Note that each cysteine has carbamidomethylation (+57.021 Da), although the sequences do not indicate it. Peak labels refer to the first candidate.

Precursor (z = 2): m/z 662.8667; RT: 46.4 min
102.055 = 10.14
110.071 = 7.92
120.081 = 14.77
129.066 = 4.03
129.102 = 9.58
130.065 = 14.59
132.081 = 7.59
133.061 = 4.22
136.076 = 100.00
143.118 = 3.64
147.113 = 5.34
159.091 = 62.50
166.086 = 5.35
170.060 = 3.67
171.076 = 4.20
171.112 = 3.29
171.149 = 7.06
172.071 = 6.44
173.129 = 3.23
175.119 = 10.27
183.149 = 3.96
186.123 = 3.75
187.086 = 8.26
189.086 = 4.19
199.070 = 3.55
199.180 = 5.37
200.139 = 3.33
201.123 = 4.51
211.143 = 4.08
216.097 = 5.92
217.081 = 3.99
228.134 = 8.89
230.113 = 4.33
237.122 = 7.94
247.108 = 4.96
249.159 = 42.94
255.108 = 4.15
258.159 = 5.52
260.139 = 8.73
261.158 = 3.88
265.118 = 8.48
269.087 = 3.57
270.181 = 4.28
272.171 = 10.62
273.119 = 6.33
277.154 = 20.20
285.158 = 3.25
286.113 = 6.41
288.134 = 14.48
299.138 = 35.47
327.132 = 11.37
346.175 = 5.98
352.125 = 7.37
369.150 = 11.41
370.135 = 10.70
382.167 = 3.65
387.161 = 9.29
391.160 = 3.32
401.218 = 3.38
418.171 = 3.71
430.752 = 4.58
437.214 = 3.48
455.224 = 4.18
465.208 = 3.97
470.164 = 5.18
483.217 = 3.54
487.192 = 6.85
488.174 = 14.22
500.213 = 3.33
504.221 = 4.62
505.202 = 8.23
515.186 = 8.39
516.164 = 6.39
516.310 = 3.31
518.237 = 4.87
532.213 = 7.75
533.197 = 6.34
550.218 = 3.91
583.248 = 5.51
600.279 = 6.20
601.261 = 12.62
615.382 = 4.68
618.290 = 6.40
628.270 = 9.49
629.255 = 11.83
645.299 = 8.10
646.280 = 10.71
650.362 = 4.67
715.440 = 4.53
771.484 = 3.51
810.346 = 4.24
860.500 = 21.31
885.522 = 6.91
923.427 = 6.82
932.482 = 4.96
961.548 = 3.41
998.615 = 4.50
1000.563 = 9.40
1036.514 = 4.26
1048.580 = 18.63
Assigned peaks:
ion	m/z
immonium Y	136.076
a2	299.138
b2	327.132
y1-H2O	129.102
internal IGG	228.134
y10	885.522
y1	147.113
y7	615.382
y11	998.615
internal VVA	270.181
y3	261.158
y2-H2O	186.123
y9	771.484
y6	516.310
internal LNG	285.158
Best match: YYLNGVVAAIGGK, probability 0.75 / YLSTPLFQSIR, probability 0.10 / something unlisted, probability 0.15

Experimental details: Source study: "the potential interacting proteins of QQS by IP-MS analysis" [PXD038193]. The specimen is from Arabidopsis thaliana. Experimental condition: material: anthers; time: flower stage 12-15; genotype: wild type; extract: anti-FLAG immunoprecipitation. Proteolysis was carried out with trypsin. Precursors were fragmented using HCD; instrument: LTQ.